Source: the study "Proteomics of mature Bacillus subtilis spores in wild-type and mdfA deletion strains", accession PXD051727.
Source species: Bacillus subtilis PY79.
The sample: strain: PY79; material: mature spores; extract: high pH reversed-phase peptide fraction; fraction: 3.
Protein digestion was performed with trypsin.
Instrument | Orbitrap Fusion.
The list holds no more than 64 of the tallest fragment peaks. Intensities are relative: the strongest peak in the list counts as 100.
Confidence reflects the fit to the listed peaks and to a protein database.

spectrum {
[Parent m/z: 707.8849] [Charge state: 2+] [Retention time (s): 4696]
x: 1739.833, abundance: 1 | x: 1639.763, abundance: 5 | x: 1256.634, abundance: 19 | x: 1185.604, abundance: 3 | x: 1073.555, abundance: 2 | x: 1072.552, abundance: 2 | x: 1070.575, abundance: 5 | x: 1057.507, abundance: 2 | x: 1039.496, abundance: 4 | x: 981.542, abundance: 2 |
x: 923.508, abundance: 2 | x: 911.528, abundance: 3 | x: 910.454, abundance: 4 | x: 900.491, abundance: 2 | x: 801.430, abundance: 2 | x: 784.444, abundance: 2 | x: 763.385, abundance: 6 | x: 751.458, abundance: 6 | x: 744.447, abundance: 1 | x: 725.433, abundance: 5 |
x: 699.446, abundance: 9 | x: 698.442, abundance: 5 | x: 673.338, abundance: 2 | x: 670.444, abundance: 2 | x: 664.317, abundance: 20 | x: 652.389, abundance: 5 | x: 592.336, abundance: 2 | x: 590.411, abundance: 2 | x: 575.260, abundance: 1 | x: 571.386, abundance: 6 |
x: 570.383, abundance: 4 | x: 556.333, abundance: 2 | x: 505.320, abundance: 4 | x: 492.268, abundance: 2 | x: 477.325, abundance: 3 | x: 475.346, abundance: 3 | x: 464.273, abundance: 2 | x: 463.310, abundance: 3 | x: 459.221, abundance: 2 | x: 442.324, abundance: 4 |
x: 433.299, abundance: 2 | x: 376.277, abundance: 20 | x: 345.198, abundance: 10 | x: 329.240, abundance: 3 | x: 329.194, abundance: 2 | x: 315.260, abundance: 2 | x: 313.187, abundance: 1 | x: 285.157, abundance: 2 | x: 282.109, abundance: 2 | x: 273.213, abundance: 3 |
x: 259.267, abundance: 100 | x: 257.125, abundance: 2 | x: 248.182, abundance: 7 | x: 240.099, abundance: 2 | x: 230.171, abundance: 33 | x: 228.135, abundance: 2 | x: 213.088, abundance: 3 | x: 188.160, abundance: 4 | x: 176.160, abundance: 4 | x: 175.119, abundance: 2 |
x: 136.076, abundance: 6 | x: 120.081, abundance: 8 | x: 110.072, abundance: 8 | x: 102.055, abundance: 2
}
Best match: [TMT6plex]-DFGDVFEK[TMT6plex], 0.99
Mods: a TMT 6/10/11-plex tag on the N-terminus and a TMT 6/10/11-plex tag on K8
Formula: C60[13C]8H101N11[15N]2O19
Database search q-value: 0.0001
From protein: Uncharacterized protein YvbH (yvbH, O32245)
Organism: Bacillus subtilis
Order not shown by the fragments: G3-D4
Fragment ions: imm(E) 102.055, imm(F) 120.081, whole tag 230.171, b1 345.198, y1 376.277, a2 464.273, b2 492.268, y2 505.320, y3 652.389, b4 664.317, y4 751.458, b5 763.385, b6 910.454, y6 923.508, b7 1039.496, y7 1070.575